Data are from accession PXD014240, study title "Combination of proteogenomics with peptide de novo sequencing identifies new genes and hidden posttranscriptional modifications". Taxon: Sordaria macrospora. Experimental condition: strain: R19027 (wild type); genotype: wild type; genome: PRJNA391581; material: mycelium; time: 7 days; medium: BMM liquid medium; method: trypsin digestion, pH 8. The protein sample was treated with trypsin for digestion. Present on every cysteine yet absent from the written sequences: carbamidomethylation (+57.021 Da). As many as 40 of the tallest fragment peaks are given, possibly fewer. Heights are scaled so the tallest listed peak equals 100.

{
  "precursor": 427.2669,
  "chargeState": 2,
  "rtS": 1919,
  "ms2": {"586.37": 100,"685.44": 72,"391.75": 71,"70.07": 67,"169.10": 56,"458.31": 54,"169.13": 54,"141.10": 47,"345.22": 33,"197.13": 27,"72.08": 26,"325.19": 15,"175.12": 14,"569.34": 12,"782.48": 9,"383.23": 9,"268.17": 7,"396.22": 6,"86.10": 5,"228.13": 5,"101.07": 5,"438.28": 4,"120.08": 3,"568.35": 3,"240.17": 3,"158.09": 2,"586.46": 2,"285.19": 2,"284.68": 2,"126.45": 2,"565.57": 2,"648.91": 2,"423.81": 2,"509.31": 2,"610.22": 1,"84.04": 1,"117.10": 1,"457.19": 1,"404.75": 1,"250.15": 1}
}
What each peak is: {"175.12": "y1", "345.22": "y3", "458.31": "y4", "586.37": "y5", "685.44": "y6", "782.48": "y7", "391.75": "y7^2", "169.10": "b2", "268.17": "b3", "396.22": "b4", "509.31": "b5", "158.09": "y1-NH3", "569.34": "y5-NH3", "383.23": "y7-NH3^2", "250.15": "b3-H2O", "141.10": "a2", "240.17": "a3", "169.13": "int. PV-CO", "197.13": "int. PV", "228.13": "int. VQ", "325.19": "int. PVQ", "70.07": "immonium P", "72.08": "immonium V", "84.04": "immonium Q-NH3", "86.10": "immonium L/I", "101.07": "immonium Q"}
What it could be: {"APVQLGLR": "very strong, 99%"}
Elemental formula: C38H68N12O10
Calculated mass: 852.5181 Da
Error: +1.3 ppm
Bond coverage: 6 of 7
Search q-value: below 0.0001
Measured neutral mass: 852.519 Da
Residues whose order the peaks leave open: G6-L7